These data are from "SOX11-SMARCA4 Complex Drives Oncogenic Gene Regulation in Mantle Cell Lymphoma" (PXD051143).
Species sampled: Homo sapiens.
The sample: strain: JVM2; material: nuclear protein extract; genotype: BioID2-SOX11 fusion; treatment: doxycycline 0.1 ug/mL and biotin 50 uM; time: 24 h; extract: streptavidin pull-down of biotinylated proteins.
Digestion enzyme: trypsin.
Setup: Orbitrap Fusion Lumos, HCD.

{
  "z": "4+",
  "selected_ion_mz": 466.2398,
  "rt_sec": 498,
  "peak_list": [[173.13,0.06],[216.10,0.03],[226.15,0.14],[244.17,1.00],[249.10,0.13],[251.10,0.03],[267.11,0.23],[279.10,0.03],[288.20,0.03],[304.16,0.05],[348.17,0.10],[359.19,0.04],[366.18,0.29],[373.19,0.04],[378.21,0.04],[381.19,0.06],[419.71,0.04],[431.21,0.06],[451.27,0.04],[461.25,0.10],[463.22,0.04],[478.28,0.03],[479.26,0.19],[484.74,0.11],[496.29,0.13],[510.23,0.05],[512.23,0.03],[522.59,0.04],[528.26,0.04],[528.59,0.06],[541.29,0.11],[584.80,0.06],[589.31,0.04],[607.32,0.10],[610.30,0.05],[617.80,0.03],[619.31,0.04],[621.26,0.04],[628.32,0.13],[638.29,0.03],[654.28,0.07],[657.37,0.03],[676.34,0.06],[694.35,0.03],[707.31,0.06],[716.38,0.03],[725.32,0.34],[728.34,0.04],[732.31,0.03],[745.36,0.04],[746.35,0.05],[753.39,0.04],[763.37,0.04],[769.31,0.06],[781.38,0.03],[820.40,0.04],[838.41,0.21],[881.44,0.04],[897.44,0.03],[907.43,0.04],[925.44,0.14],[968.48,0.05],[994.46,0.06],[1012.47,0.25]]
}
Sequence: EHVLQSSLSQEHKDPK, probability 0.99
Theoretical neutral mass: 1860.9330 Da; Precursor error: -1.6 ppm; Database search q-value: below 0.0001; Protein match: DNA-binding protein RFX5 (RFX5, P48382); Precursor neutral mass: 1860.930 Da; Stretches of unproven order: E1-H2, E11-K13, P15-K16
Fragment ions: y2 at 244.17, b3 at 366.18, b2 at 267.11, b4 at 479.26, y2-H2O at 226.15, b2-H2O at 249.10, y11++ at 628.32, y9++ at 541.29, y8++ at 484.74, b3-H2O at 348.17, b4-H2O at 461.25, b5 at 607.32, y10++ at 584.80, b6-H2O at 676.34, HKD internal at 381.19, b5++ at 304.16, EHKD internal at 510.23, y8 at 968.48, y6 at 753.39, y11-H2O++ at 619.31, b5-H2O at 589.31, b7-H2O at 763.37, a4 at 451.27, y3 at 359.19, y7 at 881.44, HVLQ internal at 478.28, QS internal at 216.10, b6 at 694.35, b7 at 781.38